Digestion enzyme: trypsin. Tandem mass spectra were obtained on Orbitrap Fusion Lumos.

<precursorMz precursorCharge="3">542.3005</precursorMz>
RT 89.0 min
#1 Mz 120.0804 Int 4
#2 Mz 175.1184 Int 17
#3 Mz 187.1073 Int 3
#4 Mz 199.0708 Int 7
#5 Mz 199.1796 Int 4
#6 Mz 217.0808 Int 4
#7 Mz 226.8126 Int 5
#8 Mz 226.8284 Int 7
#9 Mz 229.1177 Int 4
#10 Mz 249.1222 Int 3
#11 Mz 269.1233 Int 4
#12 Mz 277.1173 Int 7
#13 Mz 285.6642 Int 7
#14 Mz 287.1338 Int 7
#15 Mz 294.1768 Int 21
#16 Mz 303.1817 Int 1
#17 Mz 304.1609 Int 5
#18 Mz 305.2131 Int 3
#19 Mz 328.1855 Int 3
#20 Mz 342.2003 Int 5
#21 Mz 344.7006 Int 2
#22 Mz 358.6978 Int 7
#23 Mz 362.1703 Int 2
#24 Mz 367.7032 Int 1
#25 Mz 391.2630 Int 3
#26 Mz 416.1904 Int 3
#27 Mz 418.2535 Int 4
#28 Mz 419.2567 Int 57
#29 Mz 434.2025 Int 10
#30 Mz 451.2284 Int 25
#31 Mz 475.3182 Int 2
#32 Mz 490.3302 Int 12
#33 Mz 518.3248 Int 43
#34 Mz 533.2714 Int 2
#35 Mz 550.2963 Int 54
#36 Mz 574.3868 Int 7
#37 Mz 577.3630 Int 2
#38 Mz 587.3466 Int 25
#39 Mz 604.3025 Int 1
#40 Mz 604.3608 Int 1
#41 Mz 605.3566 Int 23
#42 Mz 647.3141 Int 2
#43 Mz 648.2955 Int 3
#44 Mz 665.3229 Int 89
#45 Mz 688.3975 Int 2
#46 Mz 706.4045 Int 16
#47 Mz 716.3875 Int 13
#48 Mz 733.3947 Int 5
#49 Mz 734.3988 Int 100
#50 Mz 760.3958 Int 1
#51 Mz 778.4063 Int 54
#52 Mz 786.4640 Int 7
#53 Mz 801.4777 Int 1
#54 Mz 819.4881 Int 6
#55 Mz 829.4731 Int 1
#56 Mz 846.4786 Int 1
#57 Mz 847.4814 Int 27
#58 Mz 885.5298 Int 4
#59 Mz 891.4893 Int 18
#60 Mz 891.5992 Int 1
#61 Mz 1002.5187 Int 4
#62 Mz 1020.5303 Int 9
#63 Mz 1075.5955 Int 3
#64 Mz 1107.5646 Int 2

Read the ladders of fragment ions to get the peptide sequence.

From precursor m/z 542.3005 and charge 3+, the neutral mass comes to 1623.880 Da.

Start at 19.018 (water plus a proton) and follow the y series from the C-terminus:
y1 175.1184: +156.1006 = R
y2 304.1609: +129.0425 = E
y3 451.2284: +147.0675 = F
y4 550.2963: +99.0679 = V
y5 665.3229: +115.0266 = D
y6 778.4063: +113.0834 = L/I
y7 891.4893: +113.0830 = L/I
y8 1020.5303: +129.0410 = E
y9 1107.5646: +87.0343 = S
What is left from the last y ion to MH+: 517.32 = a gap consistent with G + R, or N + V, after taking off the terminal +304.21

The b ladder begins at 1.007 (a proton) and is read from the N-terminus:
b1 419.2567: +418.2494 = N with the terminal +304.21
b2 518.3248: +99.0681 = V
b3 605.3566: +87.0318 = S
b4 734.3988: +129.0422 = E
b5 847.4814: +113.0826 = L/I
b7 1075.5955: +228.1141 = a gap consistent with D + L/I, or E + V

Match: [+304.2071]-NVSELLDVFER, calculated mass 1623.879 Da. The ladders do not distinguish L from I.

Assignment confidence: high, 99%
Fragment matches:
175.1184 → y1 +R
304.1609 → y2 +E
451.2284 → y3 +F
550.2963 → y4 +V
665.3229 → y5 +D
778.4063 → y6 +L
891.4893 → y7 +L
1020.5303 → y8 +E
1107.5646 → y9 +S
419.2567 → b1 +[+304.2071]-N
518.3248 → b2 +V
605.3566 → b3 +S
734.3988 → b4 +E
847.4814 → b5 +L
1075.5955 → b7 +LD
287.1338 → y2-NH3
434.2025 → y3-NH3
533.2714 → y4-NH3
647.3141 → y5-H2O
648.2955 → y5-NH3
760.3958 → y6-H2O
1002.5187 → y8-H2O
587.3466 → b3-H2O
716.3875 → b4-H2O
829.4731 → b5-H2O
391.2630 → a1
490.3302 → a2
577.3630 → a3
706.4045 → a4
819.4881 → a5
187.1073 → internal VS
199.0708 → internal SE-H2O
217.0808 → internal SE
229.1177 → internal LD
249.1222 → internal FE-CO
277.1173 → internal FE
328.1855 → internal LDV
342.2003 → internal LLD
362.1703 → internal DVF
120.0804 → imm F
305.2131 → cleaved tag